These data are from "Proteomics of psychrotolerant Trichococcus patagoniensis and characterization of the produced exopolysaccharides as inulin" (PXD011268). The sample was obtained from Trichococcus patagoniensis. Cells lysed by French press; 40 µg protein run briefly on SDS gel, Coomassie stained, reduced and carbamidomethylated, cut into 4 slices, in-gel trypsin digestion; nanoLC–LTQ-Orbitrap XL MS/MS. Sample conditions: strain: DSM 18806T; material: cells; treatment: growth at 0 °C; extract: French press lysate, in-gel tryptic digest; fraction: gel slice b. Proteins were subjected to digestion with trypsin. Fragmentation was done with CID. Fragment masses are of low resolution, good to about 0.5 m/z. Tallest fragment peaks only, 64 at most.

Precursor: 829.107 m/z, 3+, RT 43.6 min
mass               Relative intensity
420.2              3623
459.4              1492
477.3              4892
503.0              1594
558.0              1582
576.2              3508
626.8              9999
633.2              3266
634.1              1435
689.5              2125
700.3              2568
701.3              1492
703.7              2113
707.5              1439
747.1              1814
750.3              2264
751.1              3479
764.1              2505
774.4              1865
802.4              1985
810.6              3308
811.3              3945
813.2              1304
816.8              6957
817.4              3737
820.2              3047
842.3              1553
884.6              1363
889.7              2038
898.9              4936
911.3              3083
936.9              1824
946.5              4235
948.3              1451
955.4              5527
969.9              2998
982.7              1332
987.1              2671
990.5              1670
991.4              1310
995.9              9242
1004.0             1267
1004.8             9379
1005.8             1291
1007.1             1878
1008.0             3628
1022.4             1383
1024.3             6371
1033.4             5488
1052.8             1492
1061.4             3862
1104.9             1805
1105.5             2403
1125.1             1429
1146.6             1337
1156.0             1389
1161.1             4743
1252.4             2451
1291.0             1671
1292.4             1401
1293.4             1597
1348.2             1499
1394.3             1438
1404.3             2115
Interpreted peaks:
420.2  y4
477.3  y5
576.2  y6
689.5  y7
802.4  y8
750.3  y14++
842.3  b16++
898.9  b17++
955.4  b18++
1033.4  b20++
1105.5  b22++
1156.0  b23++
946.5  b18-H2O++
Proposed peptides:
* QAMKDAGLTAPEIDEIILVGGSTR	fairly confident
Modifications: none
Molecular formula: C106H181N29O37S
Calculated mass: 2484.2894 Da
Matched intensity: 24%
Backbone bonds with an ion: 8 of 23
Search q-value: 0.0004
Protein: Chaperone protein DnaK (dnaK, A0A2T5ILN3)
Location: 293-316
Organism: Trichococcus patagoniensis